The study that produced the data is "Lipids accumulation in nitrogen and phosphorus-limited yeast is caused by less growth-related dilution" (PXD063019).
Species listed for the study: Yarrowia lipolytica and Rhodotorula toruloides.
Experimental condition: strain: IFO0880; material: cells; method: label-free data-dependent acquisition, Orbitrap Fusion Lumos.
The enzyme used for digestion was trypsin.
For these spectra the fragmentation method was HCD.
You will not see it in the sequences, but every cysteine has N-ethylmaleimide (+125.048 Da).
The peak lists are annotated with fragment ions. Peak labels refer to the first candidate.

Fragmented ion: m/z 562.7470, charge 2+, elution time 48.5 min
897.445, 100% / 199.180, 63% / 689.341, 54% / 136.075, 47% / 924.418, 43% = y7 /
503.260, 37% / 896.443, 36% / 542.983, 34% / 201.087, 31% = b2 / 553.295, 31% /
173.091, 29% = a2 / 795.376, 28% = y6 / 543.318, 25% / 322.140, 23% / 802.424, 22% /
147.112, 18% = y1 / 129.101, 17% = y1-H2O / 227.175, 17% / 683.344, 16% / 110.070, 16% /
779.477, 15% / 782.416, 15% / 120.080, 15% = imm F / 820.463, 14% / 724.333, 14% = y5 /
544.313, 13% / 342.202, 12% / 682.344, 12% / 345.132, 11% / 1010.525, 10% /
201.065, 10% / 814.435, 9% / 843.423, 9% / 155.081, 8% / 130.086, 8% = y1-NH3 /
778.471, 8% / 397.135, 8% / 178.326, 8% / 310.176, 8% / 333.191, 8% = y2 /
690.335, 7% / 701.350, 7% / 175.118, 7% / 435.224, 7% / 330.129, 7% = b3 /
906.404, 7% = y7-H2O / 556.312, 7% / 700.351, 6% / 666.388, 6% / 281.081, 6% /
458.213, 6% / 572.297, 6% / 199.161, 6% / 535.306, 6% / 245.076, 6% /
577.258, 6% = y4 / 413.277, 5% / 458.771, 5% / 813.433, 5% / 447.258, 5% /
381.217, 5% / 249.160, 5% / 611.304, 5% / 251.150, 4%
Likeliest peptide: AEEAFDEWK
Conf.: 99%
Lower-ranked matches: nothing close
Formula: C51H69N11O18 | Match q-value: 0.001 | Order not shown by the fragments: A1-E2, D6-E7
Likely interfering peptide: TGYLWGSSPR, 2+, precursor 562.28. Ions: y1 175.12, b3 322.14, b4 435.22, y5 503.26, y7 802.42